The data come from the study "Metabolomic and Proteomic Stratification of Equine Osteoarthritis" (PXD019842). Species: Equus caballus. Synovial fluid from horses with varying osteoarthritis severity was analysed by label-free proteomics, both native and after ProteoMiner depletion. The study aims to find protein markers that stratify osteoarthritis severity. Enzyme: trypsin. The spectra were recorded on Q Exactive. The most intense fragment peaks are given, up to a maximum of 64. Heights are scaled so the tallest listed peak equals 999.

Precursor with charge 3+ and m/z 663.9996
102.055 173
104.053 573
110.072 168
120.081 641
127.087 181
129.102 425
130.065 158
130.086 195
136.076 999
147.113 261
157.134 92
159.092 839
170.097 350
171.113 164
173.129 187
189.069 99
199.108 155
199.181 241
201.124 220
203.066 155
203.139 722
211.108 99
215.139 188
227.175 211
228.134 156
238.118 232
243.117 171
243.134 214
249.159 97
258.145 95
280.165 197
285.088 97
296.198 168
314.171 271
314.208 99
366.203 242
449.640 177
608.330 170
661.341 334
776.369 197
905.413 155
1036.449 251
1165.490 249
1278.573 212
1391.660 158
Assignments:
ion	m/z
y1+	147.113
y5+	661.341
y6+	776.369
y7+	905.413
y8+	1036.449
y9+	1165.490
y10+	1278.573
y11+	1391.660
b2+	189.069
y1-H2O+	129.102
y1-NH3+	130.086
internal-TVL-H2O	296.198
internal-TVL	314.208
imm E	102.055
imm M	104.053
imm W	159.092
Leading candidate: MGPTVLLIEMEDWRGDK
Conf.: high, 99%
PTMs: none; Calculated mass: 1988.9700 Da; Precursor mass error: +3.5 ppm; Intensity explained: 38%; Cleavages seen: 9 of 16; Protein match: Fibrinogen beta chain (FGB, F6PH38); Residues: 339-355; Cleavage: one end was not made by the enzyme; Order taken from the database: M1-G2, P3-L6, W13-D16